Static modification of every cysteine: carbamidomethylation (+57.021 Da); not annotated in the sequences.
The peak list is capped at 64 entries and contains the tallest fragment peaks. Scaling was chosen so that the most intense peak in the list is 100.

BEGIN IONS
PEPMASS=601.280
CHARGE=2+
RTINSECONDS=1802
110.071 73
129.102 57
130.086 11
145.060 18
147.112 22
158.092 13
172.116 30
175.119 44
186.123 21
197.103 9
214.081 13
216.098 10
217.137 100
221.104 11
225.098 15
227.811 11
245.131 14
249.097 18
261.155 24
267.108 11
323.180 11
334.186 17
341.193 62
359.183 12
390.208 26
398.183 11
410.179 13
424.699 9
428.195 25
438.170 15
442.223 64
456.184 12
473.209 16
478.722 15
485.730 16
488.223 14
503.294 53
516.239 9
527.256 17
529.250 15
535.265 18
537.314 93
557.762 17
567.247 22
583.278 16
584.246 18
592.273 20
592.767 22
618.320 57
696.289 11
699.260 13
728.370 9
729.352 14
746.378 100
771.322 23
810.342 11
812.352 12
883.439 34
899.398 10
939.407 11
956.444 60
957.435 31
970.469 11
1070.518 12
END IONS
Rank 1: SGSSHQDLSQR (confidence 99%)
Modified residues: none
Monoisotopic mass: 1200.5483 Da
Matched intensity: 46%
Bond coverage: 10 of 10
Source protein: Ribose-phosphate pyrophosphokinase 2 (Prps2, Q9CS42)
Protein's organism: Mus musculus
Precursor neutral mass: 1200.545 Da
Peptide ends: one end was not made by the enzyme
Stretches of unproven order: none
Identified fragments:
110.07: imm. H
145.06: b(2)
158.09: y(1)-NH3
175.12: y(1)
197.10: int(SH-CO)
214.08: b(3)-H2O
216.10: int(SQ)
225.10: int(SH)
390.21: y(3)
438.17: b(5)-H2O
442.22: y(7)++
456.18: b(5)
485.73: y(8)++
503.29: y(4)
529.25: y(9)++
557.76: y(10)++
584.25: b(6)
592.27: precursor-H2O++
592.77: precursor-NH3++
618.32: y(5)
699.26: b(7)
728.37: y(6)-H2O
729.35: y(6)-NH3
746.38: y(6)
812.35: b(8)
883.44: y(7)
899.40: b(9)
970.47: y(8)

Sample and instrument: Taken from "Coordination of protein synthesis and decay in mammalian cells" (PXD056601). Material from Mus musculus was analysed. The study asks how changes in global protein synthesis rates alter protein degradation and dilution rates in mammalian cells. It combines live-cell imaging and modelling with label-free proteomics of mouse fibroblasts (NIH/3T3) and mouse embryonic stem cells (CGR8) treated with cycloheximide or DMSO vehicle. enzyme=trypsin. Tandem mass spectra were obtained on Orbitrap Exploris 480 by means of HCD fragmentation.